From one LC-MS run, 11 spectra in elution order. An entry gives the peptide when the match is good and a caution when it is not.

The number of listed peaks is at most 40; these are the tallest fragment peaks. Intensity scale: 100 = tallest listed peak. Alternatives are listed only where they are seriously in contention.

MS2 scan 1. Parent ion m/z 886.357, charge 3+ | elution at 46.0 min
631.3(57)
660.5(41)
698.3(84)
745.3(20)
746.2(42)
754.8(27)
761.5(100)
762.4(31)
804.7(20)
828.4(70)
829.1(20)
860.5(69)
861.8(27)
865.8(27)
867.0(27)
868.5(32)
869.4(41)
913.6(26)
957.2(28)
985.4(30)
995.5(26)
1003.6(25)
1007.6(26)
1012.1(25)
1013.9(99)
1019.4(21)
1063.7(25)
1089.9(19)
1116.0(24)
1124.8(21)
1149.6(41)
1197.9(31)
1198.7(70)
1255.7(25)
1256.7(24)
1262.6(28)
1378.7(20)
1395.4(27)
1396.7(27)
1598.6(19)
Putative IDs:
* TGDEEVNQEFINM[Oxidation]NESDAHAFDE - highly likely, 90%
Modified residues: oxidation on M13; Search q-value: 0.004; Measured neutral mass: 2656.049 Da
Ion assignments:
631.3(57) <b6>
660.5(41) <?>
698.3(84) <y12(2+)>
745.3(20) <b7>
746.2(42) <?>
754.8(27) <y13(2+)>
761.5(100) <?>
762.4(31) <?>
804.7(20) <?>
828.4(70) <y14(2+)>
829.1(20) <?>
860.5(69) <?>
861.8(27) <?>
865.8(27) <?>
867.0(27) <?>
868.5(32) <?>
869.4(41) <?>
913.6(26) <?>
957.2(28) <y16(2+)>
985.4(30) <?>
995.5(26) <?>
1003.6(25) <?>
1007.6(26) <?>
1012.1(25) <?>
1013.9(99) <y17(2+)>
1019.4(21) <?>
1063.7(25) <y18(2+)>
1089.9(19) <?>
1116.0(24) <?>
1124.8(21) <b20(2+)>
1149.6(41) <b10>
1197.9(31) <b21(2+)>
1198.7(70) <?>
1255.7(25) <b22(2+)>
1256.7(24) <?>
1262.6(28) <b11>
1378.7(20) <?>
1395.4(27) <y12>
1396.7(27) <?>
1598.6(19) <?>

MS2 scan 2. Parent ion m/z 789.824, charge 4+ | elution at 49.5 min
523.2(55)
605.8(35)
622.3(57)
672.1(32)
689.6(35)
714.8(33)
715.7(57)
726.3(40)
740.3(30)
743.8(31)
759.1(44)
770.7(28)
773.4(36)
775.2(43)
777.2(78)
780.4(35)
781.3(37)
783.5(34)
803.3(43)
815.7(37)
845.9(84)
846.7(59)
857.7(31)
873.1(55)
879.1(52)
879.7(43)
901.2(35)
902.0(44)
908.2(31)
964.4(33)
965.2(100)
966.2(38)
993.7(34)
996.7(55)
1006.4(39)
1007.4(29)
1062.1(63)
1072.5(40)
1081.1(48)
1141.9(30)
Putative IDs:
* GHN[Deamidated]DGEDSLTHTDVSSFQTMDQMVSNM[Oxidation]R - more likely than not, 65%
Measured neutral mass: 3155.267 Da
Ion assignments:
523.2(55) <y4>
605.8(35) <?>
622.3(57) <y5>
672.1(32) <?>
689.6(35) <?>
714.8(33) <?>
715.7(57) <?>
726.3(40) <b7>
740.3(30) <b14(2+)>
743.8(31) <?>
759.1(44) <?>
770.7(28) <?>
773.4(36) <?>
775.2(43) <?>
777.2(78) <?>
780.4(35) <?>
781.3(37) <?>
783.5(34) <?>
803.3(43) <?>
815.7(37) <?>
845.9(84) <?>
846.7(59) <?>
857.7(31) <?>
873.1(55) <?>
879.1(52) <?>
879.7(43) <?>
901.2(35) <b17(2+)>
902.0(44) <?>
908.2(31) <?>
964.4(33) <?>
965.2(100) <b18(2+)>
966.2(38) <?>
993.7(34) <?>
996.7(55) <y8>
1006.4(39) <?>
1007.4(29) <?>
1062.1(63) <?>
1072.5(40) <?>
1081.1(48) <b20(2+)>
1141.9(30) <?>

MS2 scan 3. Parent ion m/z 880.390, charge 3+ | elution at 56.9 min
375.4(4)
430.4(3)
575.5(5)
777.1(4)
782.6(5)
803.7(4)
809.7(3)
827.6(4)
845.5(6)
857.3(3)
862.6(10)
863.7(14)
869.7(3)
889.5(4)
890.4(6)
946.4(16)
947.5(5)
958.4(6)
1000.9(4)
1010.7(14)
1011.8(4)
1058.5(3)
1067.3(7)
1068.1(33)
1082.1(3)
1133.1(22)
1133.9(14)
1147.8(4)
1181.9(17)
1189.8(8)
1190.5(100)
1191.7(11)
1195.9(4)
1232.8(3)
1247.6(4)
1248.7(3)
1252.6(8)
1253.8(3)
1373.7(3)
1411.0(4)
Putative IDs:
* FINMNESDAHAFDEEWQSEVLK - highly likely, 90%
Modified residues: none; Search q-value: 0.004; Measured neutral mass: 2638.148 Da
Ion assignments:
375.4(4) <b3>
430.4(3) <?>
575.5(5) <y5>
777.1(4) <?>
782.6(5) <?>
803.7(4) <?>
809.7(3) <y13(2+)>
827.6(4) <?>
845.5(6) <?>
857.3(3) <?>
862.6(10) <?>
863.7(14) <?>
869.7(3) <?>
889.5(4) <y7>
890.4(6) <?>
946.4(16) <?>
947.5(5) <?>
958.4(6) <?>
1000.9(4) <?>
1010.7(14) <y17(2+)>
1011.8(4) <?>
1058.5(3) <?>
1067.3(7) <?>
1068.1(33) <?>
1082.1(3) <?>
1133.1(22) <y19(2+)>
1133.9(14) <?>
1147.8(4) <y9>
1181.9(17) <?>
1189.8(8) <y20(2+)>
1190.5(100) <?>
1191.7(11) <?>
1195.9(4) <?>
1232.8(3) <?>
1247.6(4) <?>
1248.7(3) <?>
1252.6(8) <?>
1253.8(3) <?>
1373.7(3) <?>
1411.0(4) <?>

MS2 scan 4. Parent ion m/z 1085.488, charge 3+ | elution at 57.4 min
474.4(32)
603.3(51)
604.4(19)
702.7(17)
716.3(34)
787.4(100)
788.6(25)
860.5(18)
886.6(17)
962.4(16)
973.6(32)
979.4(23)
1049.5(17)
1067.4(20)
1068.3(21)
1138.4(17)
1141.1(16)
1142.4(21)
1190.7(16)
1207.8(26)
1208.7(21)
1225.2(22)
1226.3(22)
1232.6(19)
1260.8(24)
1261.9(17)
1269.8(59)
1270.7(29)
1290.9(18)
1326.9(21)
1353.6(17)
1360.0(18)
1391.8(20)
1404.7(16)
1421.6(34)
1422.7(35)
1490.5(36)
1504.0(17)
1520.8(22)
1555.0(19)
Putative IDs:
* GSNSGM[Oxidation]DSNIDLTIVEDEEEESVALEQAQK as its M+1 isotope - highly likely, 85%
Modified residues: oxidation on M6; Measured neutral mass: 3253.442 Da (M+1 peak)
Ion assignments:
474.4(32) <y4>
603.3(51) <y5>
604.4(19) <y5 13C>
702.7(17) <?>
716.3(34) <y6>
787.4(100) <y7>
788.6(25) <y7 13C>
860.5(18) <?>
886.6(17) <y8>
962.4(16) <b10-NH3>
973.6(32) <y9>
979.4(23) <b10>
1049.5(17) <?>
1067.4(20) <b20-H2O(2+)>
1068.3(21) <?>
1138.4(17) <y20(2+)>
1141.1(16) <b21(2+)>
1142.4(21) <?>
1190.7(16) <?>
1207.8(26) <?>
1208.7(21) <?>
1225.2(22) <b23-H2O(2+)>
1226.3(22) <?>
1232.6(19) <?>
1260.8(24) <b24-H2O(2+)>
1261.9(17) <?>
1269.8(59) <b24(2+)>
1270.7(29) <?>
1290.9(18) <?>
1326.9(21) <?>
1353.6(17) <?>
1360.0(18) <?>
1391.8(20) <?>
1404.7(16) <b14-NH3>
1421.6(34) <b14>
1422.7(35) <b14 13C>
1490.5(36) <b28(2+)>
1504.0(17) <?>
1520.8(22) <b15>
1555.0(19) <y28(2+)>

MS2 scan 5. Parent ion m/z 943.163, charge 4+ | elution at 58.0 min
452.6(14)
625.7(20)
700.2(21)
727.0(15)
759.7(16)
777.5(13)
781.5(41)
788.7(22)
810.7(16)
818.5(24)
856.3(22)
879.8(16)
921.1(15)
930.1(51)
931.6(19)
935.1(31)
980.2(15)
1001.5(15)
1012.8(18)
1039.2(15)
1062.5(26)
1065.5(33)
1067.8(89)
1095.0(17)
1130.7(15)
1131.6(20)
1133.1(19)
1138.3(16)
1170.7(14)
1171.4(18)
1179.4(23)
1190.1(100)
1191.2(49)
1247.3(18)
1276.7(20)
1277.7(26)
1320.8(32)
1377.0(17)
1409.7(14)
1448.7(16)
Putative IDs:
* KTGDEEVNQEFINMNESDAHAFDEEWQSEVLK as its M+1 isotope - about even, 60%
* KTGDEEVNQEFIN[Deamidated]MNESDAHAFDEEWQSEVLK - less likely, 10%
* KTGDEEVNQEFINMN[Deamidated]ESDAHAFDEEWQSEVLK - less likely, 10%
Measured neutral mass: 3768.623 Da (M+1 peak)
Ion assignments (top candidate):
452.6(14) <?>
625.7(20) <?>
700.2(21) <?>
727.0(15) <?>
759.7(16) <?>
777.5(13) <?>
781.5(41) <?>
788.7(22) <?>
810.7(16) <?>
818.5(24) <b14(2+)>
856.3(22) <b8-NH3>
879.8(16) <?>
921.1(15) <?>
930.1(51) <?>
931.6(19) <?>
935.1(31) <?>
980.2(15) <?>
1001.5(15) <b9 or y8-NH3>
1012.8(18) <?>
1039.2(15) <?>
1062.5(26) <?>
1065.5(33) <b27(3+)>
1067.8(89) <y18(2+)>
1095.0(17) <?>
1130.7(15) <b10 or y9-NH3>
1131.6(20) <?>
1133.1(19) <y19(2+)>
1138.3(16) <?>
1170.7(14) <b30(3+)>
1171.4(18) <?>
1179.4(23) <?>
1190.1(100) <y20(2+)>
1191.2(49) <?>
1247.3(18) <?>
1276.7(20) <?>
1277.7(26) <b11>
1320.8(32) <?>
1377.0(17) <?>
1409.7(14) <y11>
1448.7(16) <y24(2+)>

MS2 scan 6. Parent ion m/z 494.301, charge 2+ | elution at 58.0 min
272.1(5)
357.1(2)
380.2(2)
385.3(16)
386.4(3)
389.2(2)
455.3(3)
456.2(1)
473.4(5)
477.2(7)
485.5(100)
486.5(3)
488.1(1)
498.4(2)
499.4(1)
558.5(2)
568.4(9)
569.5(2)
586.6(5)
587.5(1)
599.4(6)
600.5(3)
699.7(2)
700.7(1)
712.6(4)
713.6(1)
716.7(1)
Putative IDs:
* QFLTILPR - almost certain, 99%
Modified residues: none; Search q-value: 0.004; Measured neutral mass: 986.587 Da
Ion assignments:
272.1(5) <y2>
357.1(2) <?>
380.2(2) <?>
385.3(16) <y3>
386.4(3) <y3 13C>
389.2(2) <b3>
455.3(3) <?>
456.2(1) <?>
473.4(5) <?>
477.2(7) <?>
485.5(100) <p-H2O(2+)>
486.5(3) <?>
488.1(1) <?>
498.4(2) <y4>
499.4(1) <?>
558.5(2) <?>
568.4(9) <?>
569.5(2) <?>
586.6(5) <?>
587.5(1) <?>
599.4(6) <y5>
600.5(3) <y5 13C>
699.7(2) <?>
700.7(1) <?>
712.6(4) <y6>
713.6(1) <y6 13C>
716.7(1) <?>

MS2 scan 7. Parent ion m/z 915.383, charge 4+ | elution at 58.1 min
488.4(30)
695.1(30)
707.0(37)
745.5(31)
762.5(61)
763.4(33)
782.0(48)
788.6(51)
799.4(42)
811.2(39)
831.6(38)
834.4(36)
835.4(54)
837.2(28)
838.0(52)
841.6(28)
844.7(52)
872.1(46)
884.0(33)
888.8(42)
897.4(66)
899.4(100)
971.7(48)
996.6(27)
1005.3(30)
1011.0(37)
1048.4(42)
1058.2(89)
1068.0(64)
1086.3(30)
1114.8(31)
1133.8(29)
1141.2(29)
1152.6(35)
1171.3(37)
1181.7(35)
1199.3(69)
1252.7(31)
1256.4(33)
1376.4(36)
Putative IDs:
* TGDEEVNQEFIN[Deamidated]M[Oxidation]N[Deamidated]ESDAHAFDEEWQSEVLK - less likely, 15%
* TGDEEVNQEFIN[Deamidated]M[Oxidation]NESDAHAFDEEWQ[Deamidated]SEVLK - less likely, 15%
* TGDEEVNQEFINM[Oxidation]N[Deamidated]ESDAHAFDEEWQSEVLK as its M+1 isotope - less likely, 10%
* TGDEEVNQ[Deamidated]EFINM[Oxidation]N[Deamidated]ESDAHAFDEEWQSEVLK - less likely, 5%
Measured neutral mass: 3657.503 Da
Ion assignments (top candidate):
488.4(30) <y4>
695.1(30) <?>
707.0(37) <?>
745.5(31) <?>
762.5(61) <?>
763.4(33) <?>
782.0(48) <?>
788.6(51) <?>
799.4(42) <?>
811.2(39) <?>
831.6(38) <?>
834.4(36) <?>
835.4(54) <?>
837.2(28) <?>
838.0(52) <?>
841.6(28) <?>
844.7(52) <?>
872.1(46) <?>
884.0(33) <?>
888.8(42) <?>
897.4(66) <?>
899.4(100) <?>
971.7(48) <?>
996.6(27) <?>
1005.3(30) <?>
1011.0(37) <?>
1048.4(42) <?>
1058.2(89) <?>
1068.0(64) <y18(2+)>
1086.3(30) <y27(3+)>
1114.8(31) <?>
1133.8(29) <?>
1141.2(29) <y19(2+)>
1152.6(35) <?>
1171.3(37) <?>
1181.7(35) <?>
1199.3(69) <y20(2+) or b21(2+)>
1252.7(31) <?>
1256.4(33) <b22(2+)>
1376.4(36) <?>

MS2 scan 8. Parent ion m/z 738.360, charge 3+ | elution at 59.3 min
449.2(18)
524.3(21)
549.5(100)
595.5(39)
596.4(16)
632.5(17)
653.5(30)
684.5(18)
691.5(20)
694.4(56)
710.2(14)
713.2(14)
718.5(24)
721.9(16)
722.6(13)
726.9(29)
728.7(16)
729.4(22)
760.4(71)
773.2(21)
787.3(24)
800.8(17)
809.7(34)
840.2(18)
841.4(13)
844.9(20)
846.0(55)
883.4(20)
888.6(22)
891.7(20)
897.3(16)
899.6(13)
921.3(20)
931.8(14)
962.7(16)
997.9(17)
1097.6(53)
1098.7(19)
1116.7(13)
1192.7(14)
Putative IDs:
* HVVLPVDDDSDLNVVASFDR as its M+1 isotope - more likely than not, 80%
* HVVLPVDDDSDLN[Deamidated]VVASFDR - less likely, 10%
Deamidation and a 13C precursor both add about 1 Da.
Measured neutral mass: 2212.058 Da (M+1 peak)
Ion assignments (top candidate):
449.2(18) <b4>
524.3(21) <y4>
549.5(100) <?>
595.5(39) <y5>
596.4(16) <y5 13C>
632.5(17) <?>
653.5(30) <b12(2+)>
684.5(18) <?>
691.5(20) <?>
694.4(56) <y6>
710.2(14) <?>
713.2(14) <?>
718.5(24) <?>
721.9(16) <?>
722.6(13) <?>
726.9(29) <y13(2+)>
728.7(16) <?>
729.4(22) <?>
760.4(71) <?>
773.2(21) <?>
787.3(24) <?>
800.8(17) <?>
809.7(34) <b15(2+)>
840.2(18) <?>
841.4(13) <?>
844.9(20) <b16(2+)>
846.0(55) <?>
883.4(20) <?>
888.6(22) <b17(2+)>
891.7(20) <?>
897.3(16) <?>
899.6(13) <?>
921.3(20) <?>
931.8(14) <?>
962.7(16) <?>
997.9(17) <?>
1097.6(53) <?>
1098.7(19) <?>
1116.7(13) <?>
1192.7(14) <b11>

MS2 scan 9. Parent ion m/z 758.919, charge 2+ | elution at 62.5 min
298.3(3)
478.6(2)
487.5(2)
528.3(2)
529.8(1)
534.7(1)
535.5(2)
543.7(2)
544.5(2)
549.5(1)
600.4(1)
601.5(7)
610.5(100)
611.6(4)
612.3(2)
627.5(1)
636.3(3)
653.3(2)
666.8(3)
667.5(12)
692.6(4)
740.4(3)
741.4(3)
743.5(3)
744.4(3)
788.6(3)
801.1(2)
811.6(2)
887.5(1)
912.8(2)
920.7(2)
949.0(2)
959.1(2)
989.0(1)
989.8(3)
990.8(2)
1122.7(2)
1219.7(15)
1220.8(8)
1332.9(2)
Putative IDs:
* ALLPPDAVLVGHSLD - almost certain, 99%
Modified residues: none; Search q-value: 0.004; Measured neutral mass: 1515.823 Da
Ion assignments:
298.3(3) <b3>
478.6(2) <?>
487.5(2) <?>
528.3(2) <y5>
529.8(1) <?>
534.7(1) <?>
535.5(2) <?>
543.7(2) <?>
544.5(2) <?>
549.5(1) <?>
600.4(1) <?>
601.5(7) <y12-H2O(2+)>
610.5(100) <y12(2+)>
611.6(4) <?>
612.3(2) <?>
627.5(1) <?>
636.3(3) <?>
653.3(2) <?>
666.8(3) <?>
667.5(12) <?>
692.6(4) <b14(2+)>
740.4(3) <y7>
741.4(3) <?>
743.5(3) <?>
744.4(3) <?>
788.6(3) <?>
801.1(2) <?>
811.6(2) <?>
887.5(1) <?>
912.8(2) <?>
920.7(2) <?>
949.0(2) <?>
959.1(2) <?>
989.0(1) <?>
989.8(3) <b10>
990.8(2) <b10 13C>
1122.7(2) <?>
1219.7(15) <y12>
1220.8(8) <y12 13C>
1332.9(2) <?>

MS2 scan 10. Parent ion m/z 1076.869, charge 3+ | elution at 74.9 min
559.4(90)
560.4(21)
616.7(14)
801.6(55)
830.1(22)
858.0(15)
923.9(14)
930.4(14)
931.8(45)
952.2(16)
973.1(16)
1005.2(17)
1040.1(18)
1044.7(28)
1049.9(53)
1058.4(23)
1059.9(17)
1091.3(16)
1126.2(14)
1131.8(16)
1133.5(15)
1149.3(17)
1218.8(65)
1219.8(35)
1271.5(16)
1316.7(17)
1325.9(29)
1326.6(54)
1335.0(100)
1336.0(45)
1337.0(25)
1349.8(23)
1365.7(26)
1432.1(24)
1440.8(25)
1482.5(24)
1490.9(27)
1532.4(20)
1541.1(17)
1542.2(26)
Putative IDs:
* LKNM[Oxidation]NLEGSIQDLFELFSSNENQPLTTK as its M+2 isotope - about even, 40%
* LKNM[Oxidation]N[Deamidated]LEGSIQDLFELFSSNENQPLTTK as its M+1 isotope - less likely, 25%
* LKN[Deamidated]M[Oxidation]NLEGSIQDLFELFSSNENQPLTTK as its M+1 isotope - less likely, 20%
* LKNM[Oxidation]NLEGSIQ[Deamidated]DLFELFSSNENQPLTTK as its M+1 isotope - less likely, 5%
Deamidation and a 13C precursor both add about 1 Da.
Measured neutral mass: 3227.585 Da (M+2 peak)
Ion assignments (top candidate):
559.4(90) <y5>
560.4(21) <y5 13C>
616.7(14) <?>
801.6(55) <y7>
830.1(22) <?>
858.0(15) <?>
923.9(14) <?>
930.4(14) <?>
931.8(45) <b16(2+)>
952.2(16) <?>
973.1(16) <?>
1005.2(17) <b17(2+)>
1040.1(18) <?>
1044.7(28) <y9>
1049.9(53) <?>
1058.4(23) <?>
1059.9(17) <?>
1091.3(16) <?>
1126.2(14) <?>
1131.8(16) <y10>
1133.5(15) <?>
1149.3(17) <b20(2+)>
1218.8(65) <y11>
1219.8(35) <y11 13C>
1271.5(16) <?>
1316.7(17) <?>
1325.9(29) <b23-H2O(2+)>
1326.6(54) <?>
1335.0(100) <b23(2+)>
1336.0(45) <?>
1337.0(25) <?>
1349.8(23) <?>
1365.7(26) <y12>
1432.1(24) <?>
1440.8(25) <?>
1482.5(24) <?>
1490.9(27) <?>
1532.4(20) <?>
1541.1(17) <b27(2+)>
1542.2(26) <?>

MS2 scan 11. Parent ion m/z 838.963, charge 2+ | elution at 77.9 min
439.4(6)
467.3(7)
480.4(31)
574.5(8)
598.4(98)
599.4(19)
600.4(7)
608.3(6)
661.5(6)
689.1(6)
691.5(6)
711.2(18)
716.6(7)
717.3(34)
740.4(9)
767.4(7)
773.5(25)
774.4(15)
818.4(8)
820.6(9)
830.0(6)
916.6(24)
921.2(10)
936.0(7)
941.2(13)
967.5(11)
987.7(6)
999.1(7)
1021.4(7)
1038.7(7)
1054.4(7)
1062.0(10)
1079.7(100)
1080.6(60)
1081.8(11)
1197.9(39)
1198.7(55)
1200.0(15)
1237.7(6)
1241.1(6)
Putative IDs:
* GPEPVPLEFIPAQGLL - more likely than not, 80%
Measured neutral mass: 1675.911 Da
Ion assignments:
439.4(6) <?>
467.3(7) <?>
480.4(31) <b5>
574.5(8) <?>
598.4(98) <y6>
599.4(19) <y6 13C>
600.4(7) <?>
608.3(6) <?>
661.5(6) <?>
689.1(6) <?>
691.5(6) <?>
711.2(18) <y7>
716.6(7) <?>
717.3(34) <?>
740.4(9) <?>
767.4(7) <?>
773.5(25) <?>
774.4(15) <?>
818.4(8) <?>
820.6(9) <?>
830.0(6) <p-H2O(2+)>
916.6(24) <?>
921.2(10) <?>
936.0(7) <?>
941.2(13) <?>
967.5(11) <?>
987.7(6) <y9>
999.1(7) <?>
1021.4(7) <?>
1038.7(7) <?>
1054.4(7) <?>
1062.0(10) <?>
1079.7(100) <b10>
1080.6(60) <b10 13C>
1081.8(11) <?>
1197.9(39) <y11>
1198.7(55) <?>
1200.0(15) <?>
1237.7(6) <?>
1241.1(6) <?>

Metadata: Taxonomy: Homo sapiens. enzyme=trypsin. Note that the data were acquired on LTQ Orbitrap Velos with CID fragmentation. Fragments were measured at unit resolution, so match them within 0.5 m/z.